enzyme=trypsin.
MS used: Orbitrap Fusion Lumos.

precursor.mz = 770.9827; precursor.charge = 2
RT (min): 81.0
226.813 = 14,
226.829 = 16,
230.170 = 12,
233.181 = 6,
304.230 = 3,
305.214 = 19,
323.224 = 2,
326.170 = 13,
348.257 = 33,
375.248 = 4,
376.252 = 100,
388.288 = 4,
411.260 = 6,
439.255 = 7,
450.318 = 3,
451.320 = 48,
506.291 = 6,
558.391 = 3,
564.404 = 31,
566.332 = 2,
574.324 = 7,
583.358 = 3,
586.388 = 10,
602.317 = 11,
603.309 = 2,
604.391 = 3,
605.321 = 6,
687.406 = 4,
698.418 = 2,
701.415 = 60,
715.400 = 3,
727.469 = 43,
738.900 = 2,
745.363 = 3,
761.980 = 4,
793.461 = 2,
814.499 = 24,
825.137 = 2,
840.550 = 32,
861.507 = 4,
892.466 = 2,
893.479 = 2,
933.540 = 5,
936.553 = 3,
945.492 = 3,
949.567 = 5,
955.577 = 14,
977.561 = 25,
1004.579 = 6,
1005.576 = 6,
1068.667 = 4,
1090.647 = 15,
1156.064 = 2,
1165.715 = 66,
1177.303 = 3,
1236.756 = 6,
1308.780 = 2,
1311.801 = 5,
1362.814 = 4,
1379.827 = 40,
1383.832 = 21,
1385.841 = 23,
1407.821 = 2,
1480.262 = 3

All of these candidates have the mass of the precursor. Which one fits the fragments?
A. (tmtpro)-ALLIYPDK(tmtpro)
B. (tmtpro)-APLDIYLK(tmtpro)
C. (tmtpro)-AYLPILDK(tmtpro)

B
Matching b and y ions: 5 for A, 14 for B and 5 for C.

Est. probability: 99%
Assignments: 305.214 cleaved tag; 326.170 PLD internal; 348.257 a1; 376.252 b1; 439.255 PLDI internal; 451.320 y1; 558.391 a3; 564.404 y2; 583.358 y7 2+; 586.388 b3; 602.317 PLDIY internal; 701.415 b4; 715.400 PLDIYL internal; 727.469 y3; 761.980 precursor-H2O 2+; 814.499 b5; 840.550 y4; 949.567 a6; 955.577 y5; 977.561 b6; 1068.667 y6; 1090.647 b7; 1165.715 y7